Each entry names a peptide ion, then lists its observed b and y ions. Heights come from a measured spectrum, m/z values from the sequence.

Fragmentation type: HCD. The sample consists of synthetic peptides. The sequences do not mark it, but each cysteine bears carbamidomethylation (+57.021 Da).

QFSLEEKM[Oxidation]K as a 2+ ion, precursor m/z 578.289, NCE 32
{147.113, 41.75} "y1"
{276.134, 47.24} "b2"
{294.148, 59.33} "y2"
{340.668, 3.30} "y5^2"
{363.166, 14.28} "b3"
{397.210, 18.68} "y6^2"
{422.243, 36.25} "y3"
{431.719, 6.59} "b7^2"
{440.726, 32.96} "y7^2"
{476.250, 2.20} "b4"
{505.237, 13.18} "b8^2"
{514.260, 12.08} "y8^2"
{551.286, 49.44} "y4"
{605.293, 2.20} "b5"
{680.328, 70.31} "y5"
{734.336, 8.79} "b6"
{793.412, 29.66} "y6"
{862.430, 9.89} "b7"
{880.444, 100.00} "y7"
{1009.466, 7.69} "b8"
{1027.513, 13.18} "y8"

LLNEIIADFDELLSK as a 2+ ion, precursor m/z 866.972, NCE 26
{147.113, 3.00} "y1"
{227.175, 17.00} "b2"
{234.145, 12.00} "y2"
{341.218, 17.00} "b3"
{347.229, 9.00} "y3"
{460.313, 7.00} "y4"
{470.261, 68.99} "b4"
{583.345, 37.99} "b5"
{589.356, 7.00} "y5"
{696.429, 9.00} "b6"
{704.383, 6.00} "y6"
{753.888, 2.00} "y13^2"
{767.466, 3.00} "b7"
{851.451, 14.00} "y7"
{882.493, 1.00} "b8"
{966.478, 32.01} "y8"
{1037.515, 81.01} "y9"
{1150.599, 100.00} "y10"
{1263.683, 28.00} "y11"
{1273.631, 2.00} "b11"
{1392.726, 9.00} "y12"
{1506.769, 9.00} "y13"

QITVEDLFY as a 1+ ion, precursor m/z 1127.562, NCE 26
{242.150, 22.00} "b2"
{329.150, 8.00} "y2"
{343.198, 20.00} "b3"
{442.266, 18.01} "b4"
{571.309, 36.01} "b5"
{686.336, 100.00} "b6"
{785.372, 5.00} "y6"
{799.420, 91.99} "b7"
{886.419, 8.00} "y7"
{946.488, 50.00} "b8"

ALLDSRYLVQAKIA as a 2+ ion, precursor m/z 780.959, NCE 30
{185.128, 18.99} "b2"
{203.139, 7.00} "y2"
{298.213, 5.00} "b3"
{331.234, 20.00} "y3"
{402.271, 11.00} "y4"
{516.298, 9.00} "b9^2"
{530.330, 10.00} "y5"
{574.843, 8.00} "y10^2"
{580.327, 15.00} "b10^2"
{615.846, 11.00} "b11^2"
{656.373, 7.00} "b6"
{679.893, 6.00} "b12^2"
{736.435, 100.00} "b13^2"
{905.545, 5.00} "y8"
{932.520, 25.00} "b8"
{1031.588, 50.00} "b9"
{1159.647, 48.00} "b10"
{1230.684, 68.02} "b11"
{1358.779, 13.00} "b12"

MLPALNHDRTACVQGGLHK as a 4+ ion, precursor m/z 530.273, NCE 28
{147.113, 3.00} "y1"
{245.132, 9.00} "b2"
{284.172, 2.00} "y2"
{511.299, 7.00} "y5"
{569.290, 7.00} "y15^3"
{592.969, 6.00} "y16^3"
{625.320, 100.00} "y17^3"
{639.357, 2.00} "y6"
{663.015, 4.00} "y18^3"
{671.338, 2.00} "y12^2"
{739.868, 3.00} "y13^2"
{740.363, 3.00} "b13^2"
{796.889, 6.00} "y14^2"
{853.431, 4.00} "y15^2"
{888.950, 3.00} "y16^2"

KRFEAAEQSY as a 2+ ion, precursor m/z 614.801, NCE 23
{182.081, 13.00} "y1"
{269.113, 40.99} "y2"
{285.203, 3.00} "b2"
{352.198, 1.00} "b6^2"
{397.172, 17.00} "y3"
{416.719, 5.00} "b7^2"
{480.749, 70.02} "b8^2"
{524.265, 100.00} "b9^2"
{526.214, 7.00} "y4"
{561.314, 9.00} "b4"
{632.352, 10.00} "b5"
{668.289, 3.00} "y6"
{703.389, 21.00} "b6"
{832.431, 37.99} "b7"
{944.400, 3.00} "y8"
{960.490, 40.99} "b8"
{1047.522, 8.00} "b9"
{1100.501, 5.00} "y9"

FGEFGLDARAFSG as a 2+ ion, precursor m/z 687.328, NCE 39
{163.071, 10.00} "y2"
{205.097, 96.00} "b2"
{310.140, 2.00} "y3"
{334.140, 42.99} "b3"
{537.278, 8.00} "y5"
{608.315, 100.00} "y6"
{723.342, 35.01} "y7"
{836.426, 11.00} "y8"
{893.448, 52.00} "y9"
{993.479, 1.00} "b9"
{1040.516, 29.00} "y10"
{1064.516, 2.00} "b10"
{1169.559, 4.00} "y11"
{1226.580, 12.00} "y12"

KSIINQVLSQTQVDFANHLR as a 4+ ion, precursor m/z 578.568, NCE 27
{175.119, 6.00} "y1"
{216.134, 1.00} "b2"
{278.676, 5.00} "b5^2"
{288.203, 5.00} "y2"
{329.218, 7.00} "b3"
{342.706, 33.01} "b6^2"
{379.209, 4.00} "y6^2"
{392.240, 15.00} "b7^2"
{400.876, 2.00} "y10^3"
{425.262, 4.00} "y3"
{436.722, 5.00} "y7^2"
{442.302, 13.00} "b4"
{443.562, 2.00} "y11^3"
{448.782, 4.00} "b8^2"
{472.572, 3.00} "y12^3"
{486.257, 12.00} "y8^2"
{492.298, 4.00} "b9^2"
{510.267, 6.00} "y13^3"
{539.305, 14.00} "y4"
{550.286, 12.00} "y9^2"
{556.345, 11.00} "b5"
{600.810, 43.99} "y10^2"
{606.851, 2.00} "b11^2"
{610.342, 8.00} "y5"
{664.839, 20.00} "y11^2"
{684.404, 68.99} "b6"
{708.355, 98.00} "y12^2"
{757.410, 14.00} "y6"
{764.897, 100.00} "y13^2"
{783.472, 41.99} "b7"
{814.431, 10.00} "y14^2"
{872.437, 20.00} "y7"
{896.556, 8.00} "b8"
{971.506, 13.00} "y8"
{983.588, 2.00} "b9"
{1099.564, 6.00} "y9"
{1200.612, 4.00} "y10"